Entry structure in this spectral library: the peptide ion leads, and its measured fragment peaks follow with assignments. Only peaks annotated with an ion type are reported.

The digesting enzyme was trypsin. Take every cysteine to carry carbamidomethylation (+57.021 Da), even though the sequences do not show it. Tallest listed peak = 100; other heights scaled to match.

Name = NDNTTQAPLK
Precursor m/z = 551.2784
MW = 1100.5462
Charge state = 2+
357.247=100 y3
657.396=60 y6
428.292=60 y4
230.074=44 b2
556.339=41 y5
260.196=38 y2
758.437=38 y7
202.082=27 a2
987.521=22 y9
129.103=22 y1-H2O
327.094=22 b3-NH3
//
Match confidence: very high, 99%

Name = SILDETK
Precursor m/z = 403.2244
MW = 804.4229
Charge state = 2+
605.308=100 y5
173.131=82 a2
248.164=62 y2
359.195=47 y3-H2O
718.393=25 y6
492.229=19 y4
587.308=14 y5-H2O
//
Match confidence: high, 95%